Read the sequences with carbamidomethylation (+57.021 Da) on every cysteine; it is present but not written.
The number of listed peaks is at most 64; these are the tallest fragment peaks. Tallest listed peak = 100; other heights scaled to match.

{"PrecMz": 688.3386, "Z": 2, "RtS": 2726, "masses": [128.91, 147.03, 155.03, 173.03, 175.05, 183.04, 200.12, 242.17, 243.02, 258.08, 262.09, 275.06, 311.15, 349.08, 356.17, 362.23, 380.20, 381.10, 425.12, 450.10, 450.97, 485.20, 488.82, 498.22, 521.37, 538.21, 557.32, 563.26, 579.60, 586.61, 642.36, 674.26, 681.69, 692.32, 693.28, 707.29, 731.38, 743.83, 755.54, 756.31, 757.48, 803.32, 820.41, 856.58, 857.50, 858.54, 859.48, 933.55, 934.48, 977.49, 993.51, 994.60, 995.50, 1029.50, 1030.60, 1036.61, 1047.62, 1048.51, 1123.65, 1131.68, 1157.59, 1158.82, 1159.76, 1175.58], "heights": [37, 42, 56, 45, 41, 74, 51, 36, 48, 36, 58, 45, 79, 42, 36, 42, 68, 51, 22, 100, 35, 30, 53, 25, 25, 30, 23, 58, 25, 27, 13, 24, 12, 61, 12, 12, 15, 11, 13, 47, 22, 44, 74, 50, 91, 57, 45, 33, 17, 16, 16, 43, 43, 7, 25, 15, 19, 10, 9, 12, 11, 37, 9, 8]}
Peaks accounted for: 147.03 -> y1 | 262.09 -> y2 | 349.08 -> y3 | 450.10 -> y4 | 563.26 -> y5 | 692.32 -> y6 | 820.41 -> y7 | 933.55 -> y8 | 1047.62 -> y9 | 1175.58 -> y10 | 674.26 -> y6-H2O | 1029.50 -> y9-H2O | 1157.59 -> y10-H2O | 183.04 -> b2-H2O | 311.15 -> b3-H2O | 425.12 -> b4-H2O | 538.21 -> b5-H2O | 173.03 -> a2 | 450.97 -> y4 iso1 | 693.28 -> y6 iso1 | 934.48 -> y8 iso1 | 1048.51 -> y9 iso1
Proposed peptide: EAQNLQEITSDK - near certain
PTMs: none
Elemental formula: C56H94N16O24
Mass error: -0.0 ppm
Backbone bonds with an ion: 10 of 11
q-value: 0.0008
Source protein: Laminin subunit beta-1b precursor (lamb1b, F1REL9)
Residues: 1277-1288
Protein's organism: Danio rerio
Order not fixed by the main ion series: E1-A2

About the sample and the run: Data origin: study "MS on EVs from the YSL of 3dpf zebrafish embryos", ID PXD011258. The biological material was derived from Danio rerio. The protein sample was treated with trypsin for digestion. The instrument was LTQ Orbitrap, and the fragmentation method was HCD. MS2 resolution: low (0.5 m/z tolerance).